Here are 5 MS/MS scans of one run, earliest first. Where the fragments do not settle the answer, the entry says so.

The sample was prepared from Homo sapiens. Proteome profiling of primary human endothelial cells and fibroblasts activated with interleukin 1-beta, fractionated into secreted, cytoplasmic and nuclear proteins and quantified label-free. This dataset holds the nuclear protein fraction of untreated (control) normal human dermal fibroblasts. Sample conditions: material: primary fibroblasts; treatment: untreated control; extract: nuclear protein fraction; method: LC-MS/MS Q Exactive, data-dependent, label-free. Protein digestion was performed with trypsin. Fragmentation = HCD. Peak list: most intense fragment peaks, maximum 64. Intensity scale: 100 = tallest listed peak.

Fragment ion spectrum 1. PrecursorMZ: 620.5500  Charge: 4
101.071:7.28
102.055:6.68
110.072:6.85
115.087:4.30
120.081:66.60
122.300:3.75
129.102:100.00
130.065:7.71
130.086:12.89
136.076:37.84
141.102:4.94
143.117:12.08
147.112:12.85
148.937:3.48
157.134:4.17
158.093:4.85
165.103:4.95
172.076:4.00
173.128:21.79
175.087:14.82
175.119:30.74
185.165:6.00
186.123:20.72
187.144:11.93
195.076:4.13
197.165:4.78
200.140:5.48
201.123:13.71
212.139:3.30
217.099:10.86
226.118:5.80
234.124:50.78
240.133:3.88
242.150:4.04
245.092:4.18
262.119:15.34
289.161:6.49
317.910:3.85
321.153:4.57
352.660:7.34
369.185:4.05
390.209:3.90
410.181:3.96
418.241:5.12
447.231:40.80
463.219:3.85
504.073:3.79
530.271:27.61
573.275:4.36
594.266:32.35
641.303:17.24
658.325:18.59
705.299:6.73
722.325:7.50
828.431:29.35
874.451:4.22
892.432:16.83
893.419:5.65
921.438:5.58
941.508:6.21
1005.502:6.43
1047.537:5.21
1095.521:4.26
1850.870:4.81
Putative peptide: NFSDNQLQEGKNVIGLQM[Oxidation]GTNR
Confidence in the match: fairly high, 90%
Protein: Transgelin-2 (TAGLN2, P37802)
Fragment assignments:
175.119 → y1
289.161 → y2
390.209 → y3
447.231 → y4
594.266 → y5
722.325 → y6
892.432 → y8
262.119 → b2
158.093 → y1-NH3
530.271 → y5-CH4SO
658.325 → y6-CH4SO
705.299 → y6-NH3
352.660 → y6-H2O^2
828.431 → y8-CH4SO
245.092 → b2-NH3
234.124 → a2
321.153 → a3
101.071 → Imm-Q
102.055 → Imm-E
120.081 → Imm-F

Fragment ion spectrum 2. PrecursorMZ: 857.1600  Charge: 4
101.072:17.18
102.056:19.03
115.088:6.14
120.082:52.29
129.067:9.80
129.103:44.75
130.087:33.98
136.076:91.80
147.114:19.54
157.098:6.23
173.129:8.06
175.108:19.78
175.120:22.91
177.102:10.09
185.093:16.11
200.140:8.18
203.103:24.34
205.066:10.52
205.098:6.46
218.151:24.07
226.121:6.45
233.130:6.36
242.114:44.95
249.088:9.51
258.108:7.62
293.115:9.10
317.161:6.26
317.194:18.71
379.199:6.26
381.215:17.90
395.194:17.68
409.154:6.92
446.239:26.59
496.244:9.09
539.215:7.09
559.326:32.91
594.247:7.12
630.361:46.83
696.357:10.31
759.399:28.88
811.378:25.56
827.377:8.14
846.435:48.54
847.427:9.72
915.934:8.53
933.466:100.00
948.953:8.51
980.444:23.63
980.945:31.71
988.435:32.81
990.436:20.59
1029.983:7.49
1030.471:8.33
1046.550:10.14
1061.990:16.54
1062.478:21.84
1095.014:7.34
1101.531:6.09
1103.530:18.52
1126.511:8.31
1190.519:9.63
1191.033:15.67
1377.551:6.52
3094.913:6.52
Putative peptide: KAKVDEFPLC[Carbamidomethyl]GHM[Oxidation]VSDEYEQLSSEALEAAR
Confidence in the match: high, 99%
Protein: Large ribosomal subunit protein uL16 (RPL10, P27635)
Fragment assignments:
175.120 → y1
317.194 → y3
446.239 → y4
559.326 → y5
630.361 → y6
759.399 → y7
846.435 → y8
933.466 → y9
1046.550 → y10
948.953 → y17^2
200.140 → b2
915.934 → b16^2
980.444 → b17^2
1061.990 → b18^2
1126.511 → b19^2
1190.519 → b20^2
258.108 → int. EQ
293.115 → int. EY
101.072 → Imm-Q
102.056 → Imm-E
120.082 → Imm-F
136.076 → Imm-Y
980.945 → b17^2 iso1

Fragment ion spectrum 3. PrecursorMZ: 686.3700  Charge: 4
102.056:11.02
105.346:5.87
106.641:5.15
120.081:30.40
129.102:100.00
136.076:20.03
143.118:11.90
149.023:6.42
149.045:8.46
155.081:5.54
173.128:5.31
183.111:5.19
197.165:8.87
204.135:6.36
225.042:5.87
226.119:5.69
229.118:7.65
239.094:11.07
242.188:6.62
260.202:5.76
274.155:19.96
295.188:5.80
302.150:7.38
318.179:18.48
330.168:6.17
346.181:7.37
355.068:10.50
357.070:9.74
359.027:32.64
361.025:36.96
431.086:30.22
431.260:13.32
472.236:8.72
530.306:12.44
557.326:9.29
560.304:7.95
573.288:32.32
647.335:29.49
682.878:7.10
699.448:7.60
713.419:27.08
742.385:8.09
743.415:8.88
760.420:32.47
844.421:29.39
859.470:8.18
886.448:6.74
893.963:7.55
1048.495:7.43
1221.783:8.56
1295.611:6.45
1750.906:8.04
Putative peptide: KILDSVGIEADDDRLNKVISELNGK isolated at M+1
Confidence in the match: medium, 80%
Close rivals: KILDSVGIEADDDRLN[Deamidated]KVISELNGK, very low, 10%
Protein: Large ribosomal subunit protein P2 (RPLP2, P05387)
Fragment assignments under the best match:
204.135 → y2
318.179 → y3
431.260 → y4
560.304 → y5
647.335 → y6
760.420 → y7
743.415 → y13^2
893.963 → y16^2
242.188 → b2
557.326 → b5
713.419 → b7
129.102 → y1-H2O
330.168 → int. ISE
102.056 → Imm-E

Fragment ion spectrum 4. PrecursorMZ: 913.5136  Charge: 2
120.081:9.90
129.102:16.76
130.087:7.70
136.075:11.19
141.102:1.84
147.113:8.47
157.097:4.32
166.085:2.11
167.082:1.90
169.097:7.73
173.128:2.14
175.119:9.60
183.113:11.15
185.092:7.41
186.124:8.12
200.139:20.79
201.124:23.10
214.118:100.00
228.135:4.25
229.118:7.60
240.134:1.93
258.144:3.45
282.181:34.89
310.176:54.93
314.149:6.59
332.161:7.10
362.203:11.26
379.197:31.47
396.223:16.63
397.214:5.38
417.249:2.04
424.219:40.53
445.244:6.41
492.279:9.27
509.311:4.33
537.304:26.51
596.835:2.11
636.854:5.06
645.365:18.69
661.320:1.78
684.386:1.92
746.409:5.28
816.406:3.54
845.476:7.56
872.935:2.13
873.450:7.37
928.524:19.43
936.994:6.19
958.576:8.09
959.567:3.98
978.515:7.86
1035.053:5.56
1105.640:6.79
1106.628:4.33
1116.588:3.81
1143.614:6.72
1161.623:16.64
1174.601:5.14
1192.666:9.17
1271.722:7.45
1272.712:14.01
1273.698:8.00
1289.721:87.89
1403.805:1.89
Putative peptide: [Gln->pyro-Glu]-QVVNIPSFIVRLDSQK
Confidence in the match: high, 99%
Protein: Small ribosomal subunit protein uS4 (RPS9, P46781)
Fragment assignments:
147.113 → y1
362.203 → y3
746.409 → y6
845.476 → y7
958.576 → y8
1105.640 → y9
1192.666 → y10
596.835 → y10^2
1289.721 → y11
645.365 → y11^2
310.176 → b3
424.219 → b4
537.304 → b5
129.102 → y1-H2O
130.087 → y1-NH3
258.144 → y2-NH3
1271.722 → y11-H2O
1272.712 → y11-NH3
636.854 → y11-NH3^2
183.113 → a2
282.181 → a3
396.223 → a4
509.311 → a5
157.097 → int. PS-CO
167.082 → int. PS-H2O
185.092 → int. PS
186.124 → int. VN-CO
200.139 → int. NI-CO
201.124 → int. LD-CO
214.118 → int. VN
228.135 → int. NI
229.118 → int. LD
314.149 → int. PSF-H2O
332.161 → int. PSF
445.244 → int. IPSF
120.081 → Imm-F

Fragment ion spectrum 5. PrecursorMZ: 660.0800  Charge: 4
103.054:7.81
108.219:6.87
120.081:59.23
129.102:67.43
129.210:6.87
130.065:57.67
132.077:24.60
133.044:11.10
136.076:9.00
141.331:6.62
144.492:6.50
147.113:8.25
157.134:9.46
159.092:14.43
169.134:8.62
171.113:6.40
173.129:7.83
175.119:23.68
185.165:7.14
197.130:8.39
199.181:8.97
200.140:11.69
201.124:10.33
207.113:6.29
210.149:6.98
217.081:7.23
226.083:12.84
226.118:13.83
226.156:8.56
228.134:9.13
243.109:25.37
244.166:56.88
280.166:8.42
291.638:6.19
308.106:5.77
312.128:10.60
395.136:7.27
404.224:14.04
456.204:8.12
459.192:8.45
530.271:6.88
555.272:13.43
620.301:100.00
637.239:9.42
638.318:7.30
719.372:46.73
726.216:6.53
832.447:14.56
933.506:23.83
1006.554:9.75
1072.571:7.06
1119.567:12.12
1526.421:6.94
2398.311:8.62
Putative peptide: NQSFC[Carbamidomethyl]PTVN[Deamidated]LDKLWTLVSEQTR
Confidence in the match: fairly high, 90%
Protein: Large ribosomal subunit protein uL15 (RPL27A, P46776)
Fragment assignments:
175.119 → y1
404.224 → y3
620.301 → y5
719.372 → y6
832.447 → y7
933.506 → y8
1119.567 → y9
243.109 → b2
637.239 → b5
226.083 → b2-NH3
312.128 → b3-H2O
459.192 → b4-H2O
173.129 → int. TV-CO
201.124 → int. TV
217.081 → int. SE
308.106 → int. FC[Carbamidomethyl]
395.136 → int. SFC[Carbamidomethyl]
120.081 → Imm-F
133.044 → Imm-C(cam)
159.092 → Imm-W